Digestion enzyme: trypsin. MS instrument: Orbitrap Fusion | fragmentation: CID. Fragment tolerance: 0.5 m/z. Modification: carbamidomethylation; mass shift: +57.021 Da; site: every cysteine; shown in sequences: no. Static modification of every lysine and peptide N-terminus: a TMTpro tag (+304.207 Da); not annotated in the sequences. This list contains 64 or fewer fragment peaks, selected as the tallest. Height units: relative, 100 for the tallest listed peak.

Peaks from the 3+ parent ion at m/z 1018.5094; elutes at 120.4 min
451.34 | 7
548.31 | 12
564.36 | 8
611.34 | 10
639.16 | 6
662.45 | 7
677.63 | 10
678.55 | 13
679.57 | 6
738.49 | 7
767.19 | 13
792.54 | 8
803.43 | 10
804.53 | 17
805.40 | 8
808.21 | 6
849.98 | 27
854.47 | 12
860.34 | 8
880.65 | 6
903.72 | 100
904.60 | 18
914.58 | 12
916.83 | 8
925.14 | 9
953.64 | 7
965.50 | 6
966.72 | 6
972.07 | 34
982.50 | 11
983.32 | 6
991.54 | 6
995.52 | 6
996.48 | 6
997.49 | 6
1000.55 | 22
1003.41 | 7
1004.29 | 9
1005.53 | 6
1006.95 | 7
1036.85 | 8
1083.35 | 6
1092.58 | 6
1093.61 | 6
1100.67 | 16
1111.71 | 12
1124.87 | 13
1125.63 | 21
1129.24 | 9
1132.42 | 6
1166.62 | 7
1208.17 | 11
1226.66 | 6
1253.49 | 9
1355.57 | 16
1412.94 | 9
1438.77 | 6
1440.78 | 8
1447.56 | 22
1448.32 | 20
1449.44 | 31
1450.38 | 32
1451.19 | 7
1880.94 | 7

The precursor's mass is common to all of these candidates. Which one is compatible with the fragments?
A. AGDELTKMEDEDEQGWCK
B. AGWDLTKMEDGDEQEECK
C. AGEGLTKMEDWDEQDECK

AGDELTKMEDEDEQGWCK, choice A.

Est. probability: 99%
Labelled peaks: b12++ (972.07), b10++ (849.98), b14++ (1100.67), y8 (1355.57), y8++ (678.55), y6 (1111.71), b11++ (914.58), b3 (548.31), y4 (854.47), y5 (982.50), y2 (611.34), b15++ (1129.24), y15++ (1253.49), b13++ (1036.85), b9++ (792.54), y1 (451.34), b7++ (662.45), y5 13C (983.32), y13++ (1132.42), y5-NH3 (965.50), y6-H2O (1093.61), y7 (1226.66)